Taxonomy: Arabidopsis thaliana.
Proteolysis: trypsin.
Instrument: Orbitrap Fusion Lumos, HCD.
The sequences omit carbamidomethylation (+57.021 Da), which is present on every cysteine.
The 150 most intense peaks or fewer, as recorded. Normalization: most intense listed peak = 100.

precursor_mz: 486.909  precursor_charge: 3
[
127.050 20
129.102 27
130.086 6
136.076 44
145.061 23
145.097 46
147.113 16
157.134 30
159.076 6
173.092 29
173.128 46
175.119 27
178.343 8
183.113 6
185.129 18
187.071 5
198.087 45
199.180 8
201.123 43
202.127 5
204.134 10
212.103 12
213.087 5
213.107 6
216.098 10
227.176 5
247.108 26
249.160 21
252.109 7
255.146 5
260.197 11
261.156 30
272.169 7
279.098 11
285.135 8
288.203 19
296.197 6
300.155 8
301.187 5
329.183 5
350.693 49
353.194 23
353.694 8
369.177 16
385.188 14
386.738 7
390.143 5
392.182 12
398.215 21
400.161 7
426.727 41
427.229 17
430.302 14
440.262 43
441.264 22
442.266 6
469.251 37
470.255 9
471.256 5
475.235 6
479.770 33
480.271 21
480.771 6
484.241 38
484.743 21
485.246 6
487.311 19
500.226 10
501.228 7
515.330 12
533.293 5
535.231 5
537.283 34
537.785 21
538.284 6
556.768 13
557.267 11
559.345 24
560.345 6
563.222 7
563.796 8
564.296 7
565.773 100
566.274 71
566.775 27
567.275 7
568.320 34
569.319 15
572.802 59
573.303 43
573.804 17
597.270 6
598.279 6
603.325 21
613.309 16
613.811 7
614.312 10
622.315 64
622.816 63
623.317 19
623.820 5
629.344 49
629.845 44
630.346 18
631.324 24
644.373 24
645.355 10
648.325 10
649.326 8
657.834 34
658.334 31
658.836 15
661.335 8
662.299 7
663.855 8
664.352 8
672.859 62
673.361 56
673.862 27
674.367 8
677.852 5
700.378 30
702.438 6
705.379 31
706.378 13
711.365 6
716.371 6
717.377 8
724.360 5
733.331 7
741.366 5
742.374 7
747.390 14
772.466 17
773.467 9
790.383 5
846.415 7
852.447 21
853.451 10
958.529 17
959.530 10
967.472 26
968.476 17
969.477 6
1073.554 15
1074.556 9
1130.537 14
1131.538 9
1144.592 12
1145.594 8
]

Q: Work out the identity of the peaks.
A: y1-H2O at 129.102, y1-NH3 at 130.086, Y immonium at 136.076, b1 at 145.061, y1 at 147.113, b2-H2O at 198.087, y2 at 204.134, b2 at 216.098, HGG internal at 252.109, y3 at 261.156, a3 at 301.187, b3 at 329.183, y7^2+ at 353.194, y7^2+ M+1 at 353.694, LYD internal at 392.182, y4 at 398.215, DFH internal at 400.161, y8^2+ at 426.727, y8^2+ M+1 at 427.229, y5 at 469.251, y5 M+1 at 470.255, y5 M+2 at 471.256, y9-H2O^2+ at 475.235, y9^2+ at 484.241, y9^2+ M+1 at 484.743, y9^2+ M+2 at 485.246, y10-H2O^2+ at 556.768, y10-H2O^2+ M+1 at 557.267, YDFH internal at 563.222, y10^2+ at 565.773, y10^2+ M+1 at 566.274, y10^2+ M+2 at 566.775, y10^2+ M+3 at 567.275, y6 at 568.320, y6 M+1 at 569.319, y11-H2O^2+ at 613.309, y11-H2O^2+ M+1 at 613.811, y11-H2O^2+ M+2 at 614.312, y11^2+ at 622.315, y11^2+ M+1 at 622.816, y11^2+ M+2 at 623.317, y11^2+ M+3 at 623.820, y12^2+ at 657.834, y12^2+ M+1 at 658.334, y12^2+ M+2 at 658.836, y7 at 705.379, y7 M+1 at 706.378, y8 at 852.447, y8 M+1 at 853.451, y9 at 967.472, y9 M+1 at 968.476, y9 M+2 at 969.477, y10 at 1130.537, y10 M+1 at 1131.538

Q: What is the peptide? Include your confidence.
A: (carb)-TALYDFHVAHGGK (highly likely, 85%)

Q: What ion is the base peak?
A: The ion y10^2+ gives the peak at m/z 565.773; it corresponds to the last 10 residues (YDFHVAHGGK), charge 2+.

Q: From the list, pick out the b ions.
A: b1, b2 and b3.

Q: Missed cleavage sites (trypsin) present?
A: No site was missed.